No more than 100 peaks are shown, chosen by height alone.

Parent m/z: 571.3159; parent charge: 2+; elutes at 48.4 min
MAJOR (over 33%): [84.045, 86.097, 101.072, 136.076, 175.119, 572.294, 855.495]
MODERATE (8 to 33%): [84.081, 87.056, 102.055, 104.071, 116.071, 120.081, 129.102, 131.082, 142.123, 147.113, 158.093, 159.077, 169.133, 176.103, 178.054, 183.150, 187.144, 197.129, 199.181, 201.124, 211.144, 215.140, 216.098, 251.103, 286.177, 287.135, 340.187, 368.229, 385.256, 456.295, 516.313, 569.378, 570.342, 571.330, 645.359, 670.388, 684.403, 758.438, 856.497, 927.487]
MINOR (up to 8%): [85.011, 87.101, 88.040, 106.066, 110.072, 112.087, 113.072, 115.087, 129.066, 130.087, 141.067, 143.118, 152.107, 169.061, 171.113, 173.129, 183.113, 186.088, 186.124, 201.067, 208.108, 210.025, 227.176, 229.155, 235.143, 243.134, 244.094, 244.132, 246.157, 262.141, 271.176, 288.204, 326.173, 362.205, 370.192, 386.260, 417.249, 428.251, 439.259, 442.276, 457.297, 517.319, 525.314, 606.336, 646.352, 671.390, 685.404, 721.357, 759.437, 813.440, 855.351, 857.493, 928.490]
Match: LTNEDLAPLR - 99%
Chemical formula: C49H84N14O17; Monoisotopic mass: 1140.6139 Da; Share of listed intensity explained: 34%; Cleavages seen: 8 of 9; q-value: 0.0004; Species: Mycolicibacterium smegmatis; Observed mass: 1140.617 Da; Order not shown by the fragments: L1-T2
What each peak is:
m/z 84.045: E-18 immonium
m/z 86.097: L/I immonium
m/z 87.056: N immonium
m/z 87.101: L/I immonium 13C
m/z 88.040: D immonium
m/z 102.055: E immonium
m/z 112.087: R-17 immonium
m/z 158.093: y1-17
m/z 175.119: y1
m/z 187.144: a2
m/z 197.129: b2-18
m/z 215.140: b2
m/z 271.176: y2-17
m/z 288.204: y2
m/z 368.229: y3-17
m/z 385.256: y3
m/z 386.260: y3 13C
m/z 439.259: y4-17
m/z 456.295: y4
m/z 457.297: y4 13C
m/z 569.378: y5
m/z 684.403: y6
m/z 685.404: y6 13C
m/z 813.440: y7
m/z 927.487: y8
m/z 928.490: y8 13C

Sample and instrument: The material is from Mycolicibacterium smegmatis MC2 155. Experimental condition: strain: MC2155; treatment: anti-FLAG co-immunoprecipitation. Proteolytic enzyme: trypsin. The peptides were measured on Q Exactive.